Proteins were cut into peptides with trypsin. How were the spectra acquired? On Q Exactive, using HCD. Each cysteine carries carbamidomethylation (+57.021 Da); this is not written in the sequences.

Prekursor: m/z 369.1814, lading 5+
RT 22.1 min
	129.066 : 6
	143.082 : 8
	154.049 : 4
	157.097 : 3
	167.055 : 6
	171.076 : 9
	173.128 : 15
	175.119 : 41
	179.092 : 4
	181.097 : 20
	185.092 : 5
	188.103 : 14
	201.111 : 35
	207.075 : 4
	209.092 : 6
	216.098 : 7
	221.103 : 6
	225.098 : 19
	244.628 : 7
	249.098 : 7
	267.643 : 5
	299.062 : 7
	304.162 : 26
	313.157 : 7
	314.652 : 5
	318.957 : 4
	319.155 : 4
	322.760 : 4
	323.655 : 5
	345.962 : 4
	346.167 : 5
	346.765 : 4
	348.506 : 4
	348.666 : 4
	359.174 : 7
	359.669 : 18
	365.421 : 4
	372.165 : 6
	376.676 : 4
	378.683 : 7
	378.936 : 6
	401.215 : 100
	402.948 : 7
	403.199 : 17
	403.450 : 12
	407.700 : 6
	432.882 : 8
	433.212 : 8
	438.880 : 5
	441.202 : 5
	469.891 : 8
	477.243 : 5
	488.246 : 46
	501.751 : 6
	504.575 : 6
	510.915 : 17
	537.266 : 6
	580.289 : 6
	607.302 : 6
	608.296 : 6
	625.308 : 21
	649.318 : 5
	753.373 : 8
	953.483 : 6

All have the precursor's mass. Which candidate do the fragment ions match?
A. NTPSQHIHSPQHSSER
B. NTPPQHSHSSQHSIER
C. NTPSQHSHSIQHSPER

C, that is, NTPSQHSHSIQHSPER. Matches (b and y ions) = 6 for A, 4 for B and 13 for C.

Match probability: 90%
Fragment ions:
| m/z | ion |
|---|---|
| 157.097 | internal PS-CO |
| 175.119 | y1 |
| 185.092 | internal PS |
| 188.103 | a2 |
| 201.111 | y3²⁺ |
| 216.098 | b2 |
| 225.098 | internal HS |
| 244.628 | y4²⁺ |
| 304.162 | y2 |
| 376.676 | b7²⁺ |
| 401.215 | y3 |
| 438.880 | y11³⁺ |
| 477.243 | y8²⁺ |
| 488.246 | y4 |
| 537.266 | y9-NH3²⁺ |
| 580.289 | y10-H2O²⁺ |
| 607.302 | y5-H2O |
| 625.308 | y5 |
| 753.373 | y6 |
| 953.483 | y8 |